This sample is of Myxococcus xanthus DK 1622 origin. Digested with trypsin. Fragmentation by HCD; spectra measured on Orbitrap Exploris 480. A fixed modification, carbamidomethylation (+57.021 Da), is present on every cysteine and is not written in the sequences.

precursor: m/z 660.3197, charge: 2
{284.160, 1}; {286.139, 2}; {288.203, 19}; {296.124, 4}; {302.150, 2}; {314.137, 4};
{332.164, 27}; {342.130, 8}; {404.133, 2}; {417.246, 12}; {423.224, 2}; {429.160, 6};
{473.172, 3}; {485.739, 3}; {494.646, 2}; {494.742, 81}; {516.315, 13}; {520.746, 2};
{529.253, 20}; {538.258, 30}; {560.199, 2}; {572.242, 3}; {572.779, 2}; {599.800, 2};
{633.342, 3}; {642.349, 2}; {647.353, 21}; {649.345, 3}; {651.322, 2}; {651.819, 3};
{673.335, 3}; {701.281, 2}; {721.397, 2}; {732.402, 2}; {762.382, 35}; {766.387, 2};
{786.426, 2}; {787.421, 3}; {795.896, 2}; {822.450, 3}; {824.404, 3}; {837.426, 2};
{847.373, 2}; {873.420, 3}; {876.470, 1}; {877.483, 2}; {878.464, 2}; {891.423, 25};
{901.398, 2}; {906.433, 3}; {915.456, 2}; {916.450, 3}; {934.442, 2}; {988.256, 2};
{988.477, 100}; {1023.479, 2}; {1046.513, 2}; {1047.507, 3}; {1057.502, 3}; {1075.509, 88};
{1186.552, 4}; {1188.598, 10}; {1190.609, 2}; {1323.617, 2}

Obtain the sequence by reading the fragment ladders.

The 2+ precursor ion, m/z 660.3197, has neutral mass 1318.625 Da.

With water plus a proton (19.018) as the starting point, the y ladder from the C-terminus reads:
y2 288.203: +269.185 = a gap, perhaps L/I + R
y3 417.246: +129.043 = E
y4 516.315: +99.069 = V
y5 647.353: +131.038 = M
y6 762.382: +115.029 = D
y7 891.423: +129.041 = E
y8 988.477: +97.054 = P
y9 1075.509: +87.032 = S
y10 1188.598: +113.089 = L/I
The last y ion falls 131.03 short of MH+, which corresponds to M

These steps get as far as MLSPEDMVE[269.185], leaving the gaps open. Any L could be I.

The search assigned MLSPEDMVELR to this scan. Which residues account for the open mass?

269.185 = LR (calculated 269.185)
The peptide's calculated mass is 1318.626 Da.

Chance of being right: 99%
Peaks accounted for: 288.203 -> y2, 296.124 -> int SPE-H2O, 314.137 -> int SPE, 332.164 -> b3, 342.130 -> int PED, 417.246 -> y3, 429.160 -> int SPED, 473.172 -> int PEDM, 485.739 -> y8-H2O++, 494.742 -> y8++, 516.315 -> y4, 529.253 -> y9-H2O++, 538.258 -> y9++, 572.242 -> int PEDMV, 647.353 -> y5, 651.322 -> precursor-H2O++, 701.281 -> int PEDMVE, 762.382 -> y6, 873.420 -> y7-H2O, 891.423 -> y7, 988.477 -> y8, 1057.502 -> y9-H2O, 1075.509 -> y9, 1188.598 -> y10